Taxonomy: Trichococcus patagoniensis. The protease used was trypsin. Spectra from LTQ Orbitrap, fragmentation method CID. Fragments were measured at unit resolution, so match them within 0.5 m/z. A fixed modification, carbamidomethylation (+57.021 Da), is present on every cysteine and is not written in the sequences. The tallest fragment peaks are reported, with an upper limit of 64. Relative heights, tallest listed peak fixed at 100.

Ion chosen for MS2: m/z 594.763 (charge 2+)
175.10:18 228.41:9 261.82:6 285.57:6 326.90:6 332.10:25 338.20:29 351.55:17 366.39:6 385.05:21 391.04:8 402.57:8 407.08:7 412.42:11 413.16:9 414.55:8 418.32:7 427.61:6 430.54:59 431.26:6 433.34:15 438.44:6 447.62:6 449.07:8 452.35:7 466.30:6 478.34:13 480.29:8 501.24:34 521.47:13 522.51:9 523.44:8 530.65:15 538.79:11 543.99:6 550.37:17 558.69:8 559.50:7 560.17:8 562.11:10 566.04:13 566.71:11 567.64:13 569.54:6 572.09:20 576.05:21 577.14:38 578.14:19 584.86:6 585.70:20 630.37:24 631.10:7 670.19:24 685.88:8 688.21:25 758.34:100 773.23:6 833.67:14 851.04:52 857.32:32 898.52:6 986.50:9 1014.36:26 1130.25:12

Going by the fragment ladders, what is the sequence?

At charge 2+, a precursor m/z of 594.763 gives a neutral mass of 1187.511 Da.

y series, C-terminal residue first, counted from water plus a proton (19.018):
y2 338.20: +319.18 = perhaps R + Y (order unknown)
y3 501.24: +163.04 = Y
y4 630.37: +129.13 = E
y5 758.34: +127.97 = K/Q
y6 857.32: +98.98 = V
y7 986.50: +129.18 = E
MH+ minus the last y ion: 202.02 = perhaps A + M, or D + S, or T + T (order unknown)

For the b series, read from the N-terminus and start from a proton (1.007):
b(n) 332.10: +331.09 = a gap, not read here
b(n) 431.26: +99.16 = V
b(n) 688.21: +256.95 = perhaps A + W, or C(+57.02) + P, or E + K/Q, or R + T (order unknown)
b(n) 1014.36: +326.15 = perhaps Y + Y
Gap between the last b ion and the whole peptide (MH+, less water): 156.15 = R

From b 1014.36, y 338.20 and the neutral mass: 163.03 = Y

These steps get as far as (202.02 Da)EV(K/Q)EYYR, leaving the gaps open.

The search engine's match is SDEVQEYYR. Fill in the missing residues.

202.02: SD, 202.059 by calculation
Whole peptide: calculated 1187.509 Da, measured 1187.511.

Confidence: firm, 99%
Peak identities: 175.10 -> y1+ or a2+; 332.10 -> b3+; 338.20 -> y2+; 413.16 -> b4-H2O+; 431.26 -> b4+; 501.24 -> y3+; 585.70 -> precursor-H2O++; 630.37 -> y4+; 670.19 -> b6-H2O+; 688.21 -> b6+; 758.34 -> y5+; 857.32 -> y6+; 986.50 -> y7+; 1014.36 -> b8+